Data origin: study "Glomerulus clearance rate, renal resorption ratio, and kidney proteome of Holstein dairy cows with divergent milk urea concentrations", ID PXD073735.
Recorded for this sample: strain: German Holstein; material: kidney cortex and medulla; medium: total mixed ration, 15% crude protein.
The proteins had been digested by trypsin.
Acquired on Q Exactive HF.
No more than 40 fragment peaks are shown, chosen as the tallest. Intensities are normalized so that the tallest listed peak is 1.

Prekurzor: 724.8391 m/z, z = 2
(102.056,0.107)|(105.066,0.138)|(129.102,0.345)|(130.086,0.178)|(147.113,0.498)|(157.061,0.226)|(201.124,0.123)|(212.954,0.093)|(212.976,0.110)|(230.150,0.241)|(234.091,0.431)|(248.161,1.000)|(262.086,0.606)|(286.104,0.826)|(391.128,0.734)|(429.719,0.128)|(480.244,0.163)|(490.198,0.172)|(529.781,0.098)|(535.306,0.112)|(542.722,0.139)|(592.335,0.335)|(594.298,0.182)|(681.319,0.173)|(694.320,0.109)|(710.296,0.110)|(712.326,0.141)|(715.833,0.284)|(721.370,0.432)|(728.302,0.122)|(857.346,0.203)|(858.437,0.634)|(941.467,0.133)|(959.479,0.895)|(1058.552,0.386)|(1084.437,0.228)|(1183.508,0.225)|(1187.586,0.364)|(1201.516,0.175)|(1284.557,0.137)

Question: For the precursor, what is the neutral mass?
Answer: That works out to 1447.664 Da: (m/z − 1.00728) × 2.

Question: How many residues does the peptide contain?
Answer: It has 13 residues.

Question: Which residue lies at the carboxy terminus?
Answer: Lysine, written K.

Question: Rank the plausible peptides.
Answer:
- SC[Propionamide]EVTHEGSTVTK - 99%

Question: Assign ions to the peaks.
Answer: 102.056 [Imm-E]; 129.102 [y_1-H2O+]; 130.086 [y_1-NH3+]; 147.113 [y_1+]; 201.124 [internal VT]; 230.150 [y_2-H2O+]; 234.091 [a_2+]; 248.161 [y_2+]; 262.086 [b_2+]; 391.128 [b_3+]; 429.719 [y_8++]; 480.244 [y_9++]; 490.198 [b_4+]; 529.781 [y_10++]; 535.306 [y_5+]; 542.722 [b_10-H2O++]; 592.335 [y_6+]; 594.298 [y_11++]; 681.319 [y_12++]; 710.296 [b_6-H2O+]; 715.833 [parent-H2O++]; 721.370 [y_7+]; 728.302 [b_6+]; 857.346 [b_7+]; 858.437 [y_8+]; 941.467 [y_9-H2O+]; 959.479 [y_9+]; 1058.552 [y_10+]; 1084.437 [b_10-H2O+]; 1183.508 [b_11-H2O+]; 1187.586 [y_11+]; 1201.516 [b_11+]; 1284.557 [b_12-H2O+]